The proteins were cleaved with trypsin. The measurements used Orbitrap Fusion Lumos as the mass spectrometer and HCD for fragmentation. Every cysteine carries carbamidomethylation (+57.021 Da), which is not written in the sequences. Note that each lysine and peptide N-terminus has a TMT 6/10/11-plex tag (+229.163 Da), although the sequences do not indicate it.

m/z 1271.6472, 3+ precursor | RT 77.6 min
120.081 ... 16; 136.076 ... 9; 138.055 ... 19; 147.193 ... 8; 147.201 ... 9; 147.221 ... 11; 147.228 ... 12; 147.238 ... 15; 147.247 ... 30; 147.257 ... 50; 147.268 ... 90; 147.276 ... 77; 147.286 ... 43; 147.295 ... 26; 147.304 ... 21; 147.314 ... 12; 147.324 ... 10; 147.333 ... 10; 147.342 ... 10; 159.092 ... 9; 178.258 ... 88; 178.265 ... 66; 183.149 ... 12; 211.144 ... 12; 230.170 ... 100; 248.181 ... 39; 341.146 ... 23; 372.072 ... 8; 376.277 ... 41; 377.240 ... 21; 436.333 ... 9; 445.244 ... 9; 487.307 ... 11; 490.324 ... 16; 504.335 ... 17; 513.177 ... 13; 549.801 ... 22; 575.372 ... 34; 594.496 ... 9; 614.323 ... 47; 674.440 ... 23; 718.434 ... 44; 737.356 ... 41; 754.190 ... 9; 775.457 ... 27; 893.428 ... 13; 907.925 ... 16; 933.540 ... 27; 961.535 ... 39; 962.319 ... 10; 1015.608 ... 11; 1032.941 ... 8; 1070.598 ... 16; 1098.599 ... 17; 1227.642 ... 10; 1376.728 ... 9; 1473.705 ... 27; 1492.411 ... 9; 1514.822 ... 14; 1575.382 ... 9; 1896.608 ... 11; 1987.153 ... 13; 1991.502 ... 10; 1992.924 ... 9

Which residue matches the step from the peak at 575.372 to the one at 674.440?
Taking the difference yields 99.068, in agreement with valine (V), residue mass 99.068.

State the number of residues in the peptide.
29 residues in total.

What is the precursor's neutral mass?
Using (m/z − 1.00728) × 3, the mass is 3811.920 Da.

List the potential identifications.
{"FILDGWHEMDPENPLFQPSPSMNNLVAQK": "99%"}

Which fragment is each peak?
120.081 → immonium F
159.092 → immonium W
230.170 → cleaved tag
341.146 → int(PEN)
376.277 → y1
377.240 → b1
487.307 → y2-NH3
490.324 → b2
504.335 → y2
513.177 → int(HEMD)
549.801 → b7 2+
575.372 → y3
614.323 → b8 2+
674.440 → y4
718.434 → b4
737.356 → b10 2+
775.457 → b5
933.540 → a6
961.535 → b6
1015.608 → y7
1070.598 → a7
1098.599 → b7
1227.642 → b8
1473.705 → b10
1514.822 → y12

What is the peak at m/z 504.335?
At m/z 504.335: y2, corresponding to the last 2 residues (QK), charge 1+.

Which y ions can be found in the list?
y1, y2, y3, y4, y7 and y12.

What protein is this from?
Hydroxyacyl-coenzyme A dehydrogenase, mitochondrial (Hadh, A0A9J7F9H9), residues 272 to 300 (other genes whose proteins hold it: 3).

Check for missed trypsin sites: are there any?
Zero missed sites.